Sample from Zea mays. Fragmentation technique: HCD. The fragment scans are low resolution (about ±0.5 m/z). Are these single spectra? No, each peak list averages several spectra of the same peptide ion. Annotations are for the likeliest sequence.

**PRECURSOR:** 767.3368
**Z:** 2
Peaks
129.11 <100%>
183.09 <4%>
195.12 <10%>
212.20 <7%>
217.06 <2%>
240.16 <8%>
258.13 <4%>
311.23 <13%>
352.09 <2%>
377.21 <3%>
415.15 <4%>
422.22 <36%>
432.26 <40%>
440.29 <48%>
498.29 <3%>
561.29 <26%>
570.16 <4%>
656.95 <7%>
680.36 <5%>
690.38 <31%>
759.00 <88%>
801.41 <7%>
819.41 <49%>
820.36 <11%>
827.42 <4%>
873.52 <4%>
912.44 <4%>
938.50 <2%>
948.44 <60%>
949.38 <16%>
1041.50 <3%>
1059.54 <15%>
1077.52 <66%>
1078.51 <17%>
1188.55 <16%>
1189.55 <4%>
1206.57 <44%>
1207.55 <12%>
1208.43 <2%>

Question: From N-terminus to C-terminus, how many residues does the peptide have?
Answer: It has 13 residues.

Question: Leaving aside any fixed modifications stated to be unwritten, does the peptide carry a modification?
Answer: Negative.

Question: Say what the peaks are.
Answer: y4 at 432.26, y5 at 561.29, y6 at 690.38, y7 at 819.41, y8 at 948.44, y9 at 1077.52, y10 at 1206.57, y4-NH3 at 415.15, y7-H2O at 801.41, y9-H2O at 1059.54, y10-H2O at 1188.55, b2-NH3 at 183.09, b3-NH3 at 311.23, b4-NH3 at 440.29, b7-NH3 at 827.42, y7 M+1 at 820.36, y8 M+1 at 949.38, y9 M+1 at 1078.51, y10 M+1 at 1207.55

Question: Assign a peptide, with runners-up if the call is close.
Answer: QAKEEEEEEAREG
P(correct): 99%
Alternative assignments: n/a

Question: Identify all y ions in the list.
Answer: y4, y5, y6, y7, y8, y9 and y10.

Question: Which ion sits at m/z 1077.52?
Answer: m/z 1077.52: y9, the last 9 residues (EEEEEAREG), charge 1+.